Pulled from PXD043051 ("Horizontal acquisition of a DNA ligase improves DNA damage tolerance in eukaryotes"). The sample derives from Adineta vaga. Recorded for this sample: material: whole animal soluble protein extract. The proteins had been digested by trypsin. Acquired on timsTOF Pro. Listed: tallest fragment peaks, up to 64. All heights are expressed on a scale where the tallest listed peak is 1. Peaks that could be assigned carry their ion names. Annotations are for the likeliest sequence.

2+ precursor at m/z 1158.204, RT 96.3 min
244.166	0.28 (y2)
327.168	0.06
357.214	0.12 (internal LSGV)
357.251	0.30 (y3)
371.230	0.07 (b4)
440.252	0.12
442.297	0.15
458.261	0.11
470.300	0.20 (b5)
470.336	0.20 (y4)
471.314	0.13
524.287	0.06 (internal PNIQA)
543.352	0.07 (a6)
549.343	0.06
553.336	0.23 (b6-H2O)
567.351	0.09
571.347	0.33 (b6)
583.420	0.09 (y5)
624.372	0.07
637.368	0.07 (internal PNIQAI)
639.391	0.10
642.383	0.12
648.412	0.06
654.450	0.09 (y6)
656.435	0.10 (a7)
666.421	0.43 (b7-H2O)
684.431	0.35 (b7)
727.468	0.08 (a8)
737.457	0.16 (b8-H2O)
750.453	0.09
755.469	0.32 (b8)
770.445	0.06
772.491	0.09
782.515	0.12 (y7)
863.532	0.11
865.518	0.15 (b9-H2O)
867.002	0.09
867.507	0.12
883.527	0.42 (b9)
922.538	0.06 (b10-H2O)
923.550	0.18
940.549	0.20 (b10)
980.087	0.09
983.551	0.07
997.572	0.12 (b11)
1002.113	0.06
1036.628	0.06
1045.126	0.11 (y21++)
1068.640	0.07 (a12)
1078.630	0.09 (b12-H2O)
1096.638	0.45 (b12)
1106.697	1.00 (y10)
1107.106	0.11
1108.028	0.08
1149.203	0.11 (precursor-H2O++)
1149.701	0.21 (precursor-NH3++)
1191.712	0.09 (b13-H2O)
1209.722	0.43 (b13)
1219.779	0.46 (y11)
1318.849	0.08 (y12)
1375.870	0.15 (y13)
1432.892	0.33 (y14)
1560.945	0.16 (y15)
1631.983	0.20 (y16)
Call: LLSGVTIAQGGVLPNIQAILLPK
How sure: 0.99
Chemical formula: C107H187N27O29
Calculated monoisotopic mass: 2314.3988 Da
Bonds covered: 17 of 22
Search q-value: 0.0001